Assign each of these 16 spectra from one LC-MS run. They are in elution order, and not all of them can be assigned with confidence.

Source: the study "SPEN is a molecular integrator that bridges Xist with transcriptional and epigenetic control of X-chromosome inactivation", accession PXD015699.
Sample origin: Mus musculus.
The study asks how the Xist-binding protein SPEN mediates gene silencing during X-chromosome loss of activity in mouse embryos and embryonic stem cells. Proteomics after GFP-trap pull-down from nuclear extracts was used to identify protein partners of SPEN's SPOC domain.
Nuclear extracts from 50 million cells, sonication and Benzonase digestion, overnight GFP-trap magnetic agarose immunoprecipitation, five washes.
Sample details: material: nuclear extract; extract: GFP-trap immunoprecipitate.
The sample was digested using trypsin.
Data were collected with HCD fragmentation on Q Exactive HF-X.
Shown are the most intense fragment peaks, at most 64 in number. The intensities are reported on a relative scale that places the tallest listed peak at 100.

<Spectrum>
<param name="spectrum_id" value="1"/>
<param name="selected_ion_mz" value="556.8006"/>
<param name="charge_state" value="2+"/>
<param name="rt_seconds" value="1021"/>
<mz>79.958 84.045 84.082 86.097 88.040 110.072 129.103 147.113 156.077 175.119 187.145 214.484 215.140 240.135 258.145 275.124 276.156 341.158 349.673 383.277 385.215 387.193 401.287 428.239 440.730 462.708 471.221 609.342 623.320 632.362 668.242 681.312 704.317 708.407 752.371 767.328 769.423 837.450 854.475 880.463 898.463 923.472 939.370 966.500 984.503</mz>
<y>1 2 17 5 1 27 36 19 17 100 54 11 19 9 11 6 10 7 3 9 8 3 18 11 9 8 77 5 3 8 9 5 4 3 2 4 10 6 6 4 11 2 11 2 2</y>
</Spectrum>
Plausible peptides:
- TLEHKVEEK: 99%
Assigned peaks: 147.113 y1, 276.156 y2, 632.362 y5, 769.423 y6, 385.215 y6 2+, 898.463 y7, 215.140 b2, 609.342 b5, 708.407 b6, 837.450 b7, 966.500 b8, 129.103 y1-H2O, 258.145 y2-H2O, 387.193 y3-H2O, 880.463 y7-H2O, 440.730 y7-H2O 2+, 187.145 a2, 84.045 E-H2O immonium, 84.082 K-NH3 immonium, 86.097 L/I immonium, 110.072 H immonium

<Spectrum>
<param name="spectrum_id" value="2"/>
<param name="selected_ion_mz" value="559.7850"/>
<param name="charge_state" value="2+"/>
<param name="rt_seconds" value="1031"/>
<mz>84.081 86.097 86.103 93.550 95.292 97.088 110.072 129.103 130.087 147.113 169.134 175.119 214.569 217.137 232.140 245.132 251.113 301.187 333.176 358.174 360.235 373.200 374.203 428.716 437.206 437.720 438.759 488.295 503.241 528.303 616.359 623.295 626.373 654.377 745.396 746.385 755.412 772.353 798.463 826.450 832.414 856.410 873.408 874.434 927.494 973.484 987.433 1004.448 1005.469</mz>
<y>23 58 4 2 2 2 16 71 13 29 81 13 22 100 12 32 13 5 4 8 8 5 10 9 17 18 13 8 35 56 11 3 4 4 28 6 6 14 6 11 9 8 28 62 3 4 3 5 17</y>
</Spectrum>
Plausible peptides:
- IMEEQQKGR: 99%
Assigned peaks: 175.119 y1, 232.140 y2, 360.235 y3, 488.295 y4, 616.359 y5, 745.396 y6, 373.200 y6 2+, 874.434 y7, 437.720 y7 2+, 1005.469 y8, 503.241 y8 2+, 245.132 b2, 428.716 y7-H2O 2+, 217.137 a2, 84.081 K-NH3 immonium, 86.097 L/I immonium

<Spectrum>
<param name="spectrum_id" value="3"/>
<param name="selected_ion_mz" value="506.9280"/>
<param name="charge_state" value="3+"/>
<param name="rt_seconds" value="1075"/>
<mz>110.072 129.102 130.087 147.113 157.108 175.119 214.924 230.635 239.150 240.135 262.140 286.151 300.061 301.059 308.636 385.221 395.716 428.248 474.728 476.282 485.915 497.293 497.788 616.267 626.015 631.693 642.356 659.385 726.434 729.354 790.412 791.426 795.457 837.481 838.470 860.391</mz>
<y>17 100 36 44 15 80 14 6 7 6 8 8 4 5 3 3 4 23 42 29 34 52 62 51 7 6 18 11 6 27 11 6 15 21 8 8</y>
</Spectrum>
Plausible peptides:
- QRDSEIMQQKQK: 90%
Assigned peaks: 147.113 y1, 659.385 y5, 790.412 y6, 395.716 y6 2+, 616.267 b5, 308.636 b5 2+, 729.354 b6, 860.391 b7, 129.102 y1-H2O, 130.087 y1-NH3, 642.356 y5-NH3, 385.221 int(QQK)

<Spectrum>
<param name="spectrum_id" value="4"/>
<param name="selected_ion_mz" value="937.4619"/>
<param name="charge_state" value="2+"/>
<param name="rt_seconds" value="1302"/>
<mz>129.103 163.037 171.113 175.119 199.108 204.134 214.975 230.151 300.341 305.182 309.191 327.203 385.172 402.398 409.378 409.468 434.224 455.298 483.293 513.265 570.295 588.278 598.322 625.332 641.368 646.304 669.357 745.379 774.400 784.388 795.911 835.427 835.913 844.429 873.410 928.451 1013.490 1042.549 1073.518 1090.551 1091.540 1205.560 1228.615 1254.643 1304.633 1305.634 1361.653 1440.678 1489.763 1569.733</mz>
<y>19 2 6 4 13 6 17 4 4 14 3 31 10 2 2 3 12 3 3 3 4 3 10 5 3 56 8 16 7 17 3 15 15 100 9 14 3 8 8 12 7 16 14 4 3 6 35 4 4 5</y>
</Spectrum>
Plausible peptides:
- ADPTKGVDQTSKPDETGK: 99%
Assigned peaks: 204.134 y2, 305.182 y3, 434.224 y4, 646.304 y6, 774.400 y7, 1205.560 y11, 1304.633 y12, 1361.653 y13, 1489.763 y14, 745.379 y14 2+, 795.911 y15 2+, 844.429 y16 2+, 385.172 b4, 513.265 b5, 570.295 b6, 669.357 b7, 784.388 b8, 1013.490 b10, 1228.615 b12, 1569.733 b15, 129.103 y1-H2O, 1073.518 y10-NH3, 835.427 y16-H2O 2+, 928.451 p-H2O 2+, 171.113 int(PT-CO), 199.108 int(PT), 230.151 int(TK), 309.191 int(PTK-H2O), 327.203 int(PTK), 483.293 int(PTKGV), 598.322 int(PTKGVD)

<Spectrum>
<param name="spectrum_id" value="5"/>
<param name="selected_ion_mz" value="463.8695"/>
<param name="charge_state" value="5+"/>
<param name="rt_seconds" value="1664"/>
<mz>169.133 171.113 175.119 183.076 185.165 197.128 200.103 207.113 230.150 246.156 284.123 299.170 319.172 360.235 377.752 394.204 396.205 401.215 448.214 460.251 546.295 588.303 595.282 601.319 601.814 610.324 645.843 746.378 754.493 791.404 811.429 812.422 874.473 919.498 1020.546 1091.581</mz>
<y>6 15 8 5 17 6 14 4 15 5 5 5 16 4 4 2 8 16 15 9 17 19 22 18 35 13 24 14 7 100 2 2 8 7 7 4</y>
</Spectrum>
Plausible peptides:
- SQKPAPAAPAKPGTSTAPVVVGKR: 60%
- something unlisted: 40%
Assigned peaks: 175.119 y1, 360.235 y3, 754.493 y7, 377.752 y7 2+, 919.498 b10, 460.251 b10 2+

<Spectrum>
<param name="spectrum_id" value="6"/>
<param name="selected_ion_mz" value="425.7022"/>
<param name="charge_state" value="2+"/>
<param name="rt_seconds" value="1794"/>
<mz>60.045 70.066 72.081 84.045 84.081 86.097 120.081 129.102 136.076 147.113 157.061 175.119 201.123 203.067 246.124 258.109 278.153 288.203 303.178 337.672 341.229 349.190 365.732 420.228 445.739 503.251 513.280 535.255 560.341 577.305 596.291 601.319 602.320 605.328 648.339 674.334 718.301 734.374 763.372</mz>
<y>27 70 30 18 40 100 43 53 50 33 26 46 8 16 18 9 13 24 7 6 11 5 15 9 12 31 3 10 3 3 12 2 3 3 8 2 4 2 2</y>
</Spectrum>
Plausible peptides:
- SDLDAAMK: 99%
Assigned peaks: 147.113 y1, 278.153 y2, 349.190 y3, 420.228 y4, 535.255 y5, 648.339 y6, 763.372 y7, 203.067 b2, 129.102 y1-H2O, 60.045 a1, 258.109 int(DAA), 84.081 K-NH3 immonium, 86.097 L/I immonium

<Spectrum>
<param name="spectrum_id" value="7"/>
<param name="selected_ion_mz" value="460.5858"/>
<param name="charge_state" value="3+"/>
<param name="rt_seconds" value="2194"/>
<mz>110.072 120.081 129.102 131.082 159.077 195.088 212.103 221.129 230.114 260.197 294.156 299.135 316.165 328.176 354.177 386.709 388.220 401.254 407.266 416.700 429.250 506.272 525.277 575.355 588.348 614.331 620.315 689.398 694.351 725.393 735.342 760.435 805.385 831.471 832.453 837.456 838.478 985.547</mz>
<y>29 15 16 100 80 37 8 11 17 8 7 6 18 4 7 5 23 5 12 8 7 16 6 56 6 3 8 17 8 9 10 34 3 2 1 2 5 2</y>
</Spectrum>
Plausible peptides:
- GHVTFLSIHPSGK: 99%
Assigned peaks: 388.220 y4, 525.277 y5, 725.393 y7, 838.478 y8, 985.547 y9, 195.088 b2, 294.156 b3, 129.102 y1-H2O, 837.456 b8-H2O, 110.072 H immonium, 120.081 F immonium
Likely co-fragmented peptide: SAANPAFLK (2+, m/z 459.76): 159.077 b2, 230.114 b3, 260.197 y2, 407.266 y3, 575.355 y5, 689.398 y6, 760.435 y7, 831.471 y8

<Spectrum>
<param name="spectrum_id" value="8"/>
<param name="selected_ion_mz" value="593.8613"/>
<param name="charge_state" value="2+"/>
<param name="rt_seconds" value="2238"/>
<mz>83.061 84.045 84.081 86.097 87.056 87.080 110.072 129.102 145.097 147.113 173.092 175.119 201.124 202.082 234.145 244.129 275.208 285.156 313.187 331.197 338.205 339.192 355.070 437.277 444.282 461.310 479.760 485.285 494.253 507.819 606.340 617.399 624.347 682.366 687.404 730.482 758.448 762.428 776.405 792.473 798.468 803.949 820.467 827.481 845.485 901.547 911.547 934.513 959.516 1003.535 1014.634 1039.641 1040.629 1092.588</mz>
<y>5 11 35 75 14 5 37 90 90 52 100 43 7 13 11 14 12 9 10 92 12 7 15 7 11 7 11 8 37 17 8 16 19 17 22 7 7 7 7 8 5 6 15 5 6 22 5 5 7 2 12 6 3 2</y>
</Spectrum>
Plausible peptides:
- TALGNLGVSVKK: 99%
Assigned peaks: 147.113 y1, 275.208 y2, 461.310 y4, 617.399 y6, 730.482 y7, 901.547 y9, 1014.634 y10, 507.819 y10 2+, 173.092 b2, 129.102 y1-H2O, 444.282 y4-NH3, 145.097 a2, 244.129 int(GVS), 285.156 int(LGN), 84.081 K-NH3 immonium, 86.097 L/I immonium, 87.056 N immonium
Likely co-fragmented peptide: ATPRPTPVNSATAALPSK (3+, m/z 593.66): 234.145 y2, 331.197 y3, 624.347 b6, 687.404 y7, 820.467 b8, 934.513 b9, 959.516 y10, 1092.588 b11

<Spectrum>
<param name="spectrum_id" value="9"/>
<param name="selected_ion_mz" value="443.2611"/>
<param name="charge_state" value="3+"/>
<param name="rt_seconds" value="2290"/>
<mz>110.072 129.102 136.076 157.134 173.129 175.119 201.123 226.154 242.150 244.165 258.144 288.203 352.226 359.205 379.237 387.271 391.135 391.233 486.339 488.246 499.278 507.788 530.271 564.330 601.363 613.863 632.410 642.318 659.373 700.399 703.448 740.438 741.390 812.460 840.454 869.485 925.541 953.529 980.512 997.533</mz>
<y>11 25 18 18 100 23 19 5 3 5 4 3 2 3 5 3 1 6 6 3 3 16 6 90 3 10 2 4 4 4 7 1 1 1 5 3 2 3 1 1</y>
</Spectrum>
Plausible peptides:
- TVIQERDVVIR: 99%
Assigned peaks: 175.119 y1, 288.203 y2, 387.271 y3, 486.339 y4, 601.363 y5, 379.237 y6 2+, 507.788 y8 2+, 564.330 y9 2+, 613.863 y10 2+, 201.123 b2, 740.438 y6-NH3, 869.485 y7-NH3, 997.533 y8-NH3, 499.278 y8-NH3 2+, 173.129 a2, 242.150 int(IQ)

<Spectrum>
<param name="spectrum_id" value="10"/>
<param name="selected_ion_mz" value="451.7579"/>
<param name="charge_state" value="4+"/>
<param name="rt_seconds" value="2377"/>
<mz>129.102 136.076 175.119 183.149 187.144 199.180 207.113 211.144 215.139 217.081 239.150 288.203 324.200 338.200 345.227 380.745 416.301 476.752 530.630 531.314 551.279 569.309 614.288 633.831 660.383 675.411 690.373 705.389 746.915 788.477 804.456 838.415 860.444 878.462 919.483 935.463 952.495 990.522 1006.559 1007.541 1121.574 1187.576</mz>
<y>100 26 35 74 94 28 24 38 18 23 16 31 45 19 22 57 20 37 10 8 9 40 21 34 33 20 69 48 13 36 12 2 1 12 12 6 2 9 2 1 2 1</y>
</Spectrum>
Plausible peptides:
- TLPILEGKPPERPSNR: 90%
Assigned peaks: 175.119 y1, 952.495 y8, 476.752 y8 2+, 569.309 y10 2+, 633.831 y11 2+, 690.373 y12 2+, 746.915 y13 2+, 530.630 y14 3+, 215.139 b2, 838.415 y7-NH3, 935.463 y8-NH3, 187.144 a2
Likely co-fragmented peptide: FSEADVSSDLRK (3+, m/z 451.89): 416.301 y3, 705.389 y6, 804.456 y7, 919.483 y8, 990.522 y9

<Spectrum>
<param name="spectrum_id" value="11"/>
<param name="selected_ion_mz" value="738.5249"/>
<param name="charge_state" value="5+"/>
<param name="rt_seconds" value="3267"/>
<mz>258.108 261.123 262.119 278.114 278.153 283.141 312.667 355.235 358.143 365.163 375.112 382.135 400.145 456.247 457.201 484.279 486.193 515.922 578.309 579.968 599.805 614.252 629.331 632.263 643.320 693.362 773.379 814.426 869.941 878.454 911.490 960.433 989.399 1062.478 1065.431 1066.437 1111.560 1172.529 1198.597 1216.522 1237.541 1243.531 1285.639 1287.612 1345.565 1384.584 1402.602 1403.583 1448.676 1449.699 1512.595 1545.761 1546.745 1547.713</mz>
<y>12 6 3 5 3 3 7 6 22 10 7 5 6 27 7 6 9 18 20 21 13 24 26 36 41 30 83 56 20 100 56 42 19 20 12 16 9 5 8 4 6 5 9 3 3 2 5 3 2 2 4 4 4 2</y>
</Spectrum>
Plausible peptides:
- QGSGSSQPMEVQEGYGFGSDDPYSSAEPHVSGMKR: 90%
Assigned peaks: 578.309 y5, 814.426 y7, 911.490 y8, 456.247 y8 2+, 1111.560 y10, 1198.597 y11, 599.805 y11 2+, 1285.639 y12, 643.320 y12 2+, 1448.676 y13, 1545.761 y14, 773.379 y14 2+, 515.922 y14 3+, 960.433 y18 2+, 1062.478 y20 2+, 1172.529 y22 2+, 632.263 b7, 989.399 b10, 1216.522 b12, 1345.565 b13, 1402.602 b14, 400.145 b5-NH3, 486.193 b6-H2O, 614.252 b7-H2O, 1384.584 b14-H2O, 258.108 int(QE), 261.123 int(PY), 262.119 int(GFG), 278.114 int(GYG), 358.143 int(PME), 375.112 int(GSDD)

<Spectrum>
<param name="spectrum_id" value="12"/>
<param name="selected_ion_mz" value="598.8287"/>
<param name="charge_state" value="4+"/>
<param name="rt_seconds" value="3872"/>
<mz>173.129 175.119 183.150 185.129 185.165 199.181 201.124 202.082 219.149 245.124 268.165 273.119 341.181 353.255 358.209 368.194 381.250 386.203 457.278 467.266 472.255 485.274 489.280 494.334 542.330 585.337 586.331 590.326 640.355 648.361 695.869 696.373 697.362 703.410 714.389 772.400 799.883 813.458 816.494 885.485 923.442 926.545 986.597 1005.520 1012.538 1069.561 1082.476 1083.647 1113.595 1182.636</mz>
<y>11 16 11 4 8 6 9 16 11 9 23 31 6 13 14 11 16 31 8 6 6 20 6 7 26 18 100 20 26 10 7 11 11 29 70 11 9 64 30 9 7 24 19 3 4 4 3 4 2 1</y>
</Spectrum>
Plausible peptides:
- KMGLVDQLVEPLGPGIKSPEER: 90%
Assigned peaks: 175.119 y1, 1012.538 y9, 1069.561 y10, 1182.636 y11, 640.355 y12 2+, 772.400 b7, 885.485 b8, 1113.595 b10, 695.869 y13-H2O 2+, 696.373 y13-H2O 2+ isotope

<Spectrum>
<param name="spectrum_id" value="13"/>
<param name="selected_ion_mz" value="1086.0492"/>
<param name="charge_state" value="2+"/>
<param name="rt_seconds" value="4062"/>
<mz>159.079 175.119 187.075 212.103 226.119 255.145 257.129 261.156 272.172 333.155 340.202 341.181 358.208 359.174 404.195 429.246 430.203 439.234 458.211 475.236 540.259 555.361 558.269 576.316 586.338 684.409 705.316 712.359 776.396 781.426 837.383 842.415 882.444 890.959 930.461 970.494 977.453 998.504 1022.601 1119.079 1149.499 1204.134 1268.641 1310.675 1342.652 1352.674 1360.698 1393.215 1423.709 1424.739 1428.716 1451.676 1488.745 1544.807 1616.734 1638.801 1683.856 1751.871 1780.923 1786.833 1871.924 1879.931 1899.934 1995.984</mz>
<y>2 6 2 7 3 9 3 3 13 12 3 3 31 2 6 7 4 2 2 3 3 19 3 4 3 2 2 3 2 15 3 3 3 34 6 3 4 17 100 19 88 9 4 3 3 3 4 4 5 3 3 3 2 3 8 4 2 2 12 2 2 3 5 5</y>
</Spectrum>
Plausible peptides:
- TFTMEGGPRGDPQLEGLIPR: 90%
Assigned peaks: 175.119 y1, 272.172 y2, 555.361 y5, 684.409 y6, 1022.601 y9, 781.426 y15 2+, 977.453 b9, 1149.499 b11, 1616.734 b15, 837.383 b16 2+, 1786.833 b17, 1899.934 b18, 255.145 y2-NH3, 1544.807 y15-NH3, 1871.924 a18, 212.103 int(GGP), 226.119 int(PQ)

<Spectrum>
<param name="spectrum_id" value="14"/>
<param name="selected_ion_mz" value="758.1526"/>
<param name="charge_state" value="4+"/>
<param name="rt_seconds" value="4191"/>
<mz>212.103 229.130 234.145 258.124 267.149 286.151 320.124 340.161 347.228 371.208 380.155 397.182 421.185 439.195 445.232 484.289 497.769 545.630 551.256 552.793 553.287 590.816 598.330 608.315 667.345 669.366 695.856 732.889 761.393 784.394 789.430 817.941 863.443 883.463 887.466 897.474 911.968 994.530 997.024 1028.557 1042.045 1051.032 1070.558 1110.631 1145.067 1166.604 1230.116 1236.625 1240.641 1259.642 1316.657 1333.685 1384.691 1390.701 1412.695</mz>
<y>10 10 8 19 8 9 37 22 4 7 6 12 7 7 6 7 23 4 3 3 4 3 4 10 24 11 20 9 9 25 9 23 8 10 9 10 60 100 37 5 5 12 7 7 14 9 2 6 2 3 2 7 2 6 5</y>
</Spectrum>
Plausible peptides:
- AWLLAQGKELPPELSHLDLNSPMREGK: 90%
Assigned peaks: 1259.642 y11, 863.443 y15 2+, 911.968 y16 2+, 608.315 y16 3+, 258.124 b2, 371.208 b3, 484.289 b4, 1110.631 b10

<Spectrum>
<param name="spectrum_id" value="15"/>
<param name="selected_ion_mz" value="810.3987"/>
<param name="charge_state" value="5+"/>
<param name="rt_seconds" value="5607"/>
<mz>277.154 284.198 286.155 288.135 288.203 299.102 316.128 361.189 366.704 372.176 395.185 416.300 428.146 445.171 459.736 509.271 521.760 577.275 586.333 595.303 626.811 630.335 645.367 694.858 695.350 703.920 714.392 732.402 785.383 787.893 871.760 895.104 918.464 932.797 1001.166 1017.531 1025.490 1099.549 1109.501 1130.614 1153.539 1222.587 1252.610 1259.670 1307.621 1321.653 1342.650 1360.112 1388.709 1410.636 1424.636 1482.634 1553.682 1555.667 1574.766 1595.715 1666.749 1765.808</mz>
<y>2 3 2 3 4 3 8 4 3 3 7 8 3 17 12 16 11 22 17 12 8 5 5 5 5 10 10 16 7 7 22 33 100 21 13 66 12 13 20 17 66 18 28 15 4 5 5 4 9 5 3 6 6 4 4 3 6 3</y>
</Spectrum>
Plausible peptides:
- VTWAHPEFGQVLASCSFDRTAAVWEEIVGESNDKLR: 90%
Assigned peaks: 288.203 y2, 416.300 y3, 645.367 y5, 732.402 y6, 366.704 y6 2+, 918.464 y8, 459.736 y8 2+, 1017.531 y9, 509.271 y9 2+, 1130.614 y10, 1259.670 y11, 630.335 y11 2+, 1388.709 y12, 694.858 y12 2+, 1574.766 y13, 787.893 y13 2+, 895.104 y24 3+, 932.797 y25 3+, 595.303 b5, 1025.490 b9, 1153.539 b10, 577.275 b10 2+, 1252.610 b11, 626.811 b11 2+, 714.392 y6-H2O, 1321.653 b24-H2O 2+, 284.198 int(VLA), 286.155 int(VW), 288.135 int(TW), 316.128 int(WE), 372.176 int(EEI), 395.185 int(WAH), 445.171 int(WEE)

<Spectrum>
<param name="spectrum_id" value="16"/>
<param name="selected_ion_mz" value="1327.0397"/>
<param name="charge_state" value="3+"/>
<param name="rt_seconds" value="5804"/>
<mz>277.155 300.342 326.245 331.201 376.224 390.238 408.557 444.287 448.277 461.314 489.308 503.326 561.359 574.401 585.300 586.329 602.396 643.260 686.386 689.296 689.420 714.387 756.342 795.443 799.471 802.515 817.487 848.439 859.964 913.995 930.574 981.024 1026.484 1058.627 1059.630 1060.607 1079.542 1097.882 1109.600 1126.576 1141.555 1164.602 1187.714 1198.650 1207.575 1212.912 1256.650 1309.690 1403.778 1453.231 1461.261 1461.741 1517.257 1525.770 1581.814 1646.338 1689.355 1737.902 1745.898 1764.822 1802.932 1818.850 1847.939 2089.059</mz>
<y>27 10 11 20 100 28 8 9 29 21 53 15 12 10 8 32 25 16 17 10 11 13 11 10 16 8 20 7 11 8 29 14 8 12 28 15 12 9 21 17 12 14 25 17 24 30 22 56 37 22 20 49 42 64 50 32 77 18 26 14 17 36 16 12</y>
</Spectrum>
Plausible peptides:
- VLYLLSQLQQSQMTEKQLEESVSEKEQQLLSTLK: 90%
Assigned peaks: 448.277 y4, 561.359 y5, 802.515 y7, 1187.714 y10, 1403.778 y12, 795.443 y14 2+, 859.964 y15 2+, 1847.939 y16, 981.024 y17 2+, 1461.261 y25 2+, 1581.814 y27 2+, 1689.355 y29 2+, 1745.898 y30 2+, 376.224 b3, 489.308 b4, 602.396 b5, 689.420 b6, 817.487 b7, 930.574 b8, 1058.627 b9, 1164.602 y20-H2O 2+, 799.471 b7-H2O, 461.314 a4, 574.401 a5, 277.155 int(LY), 390.238 int(LYL), 503.326 int(LYLL)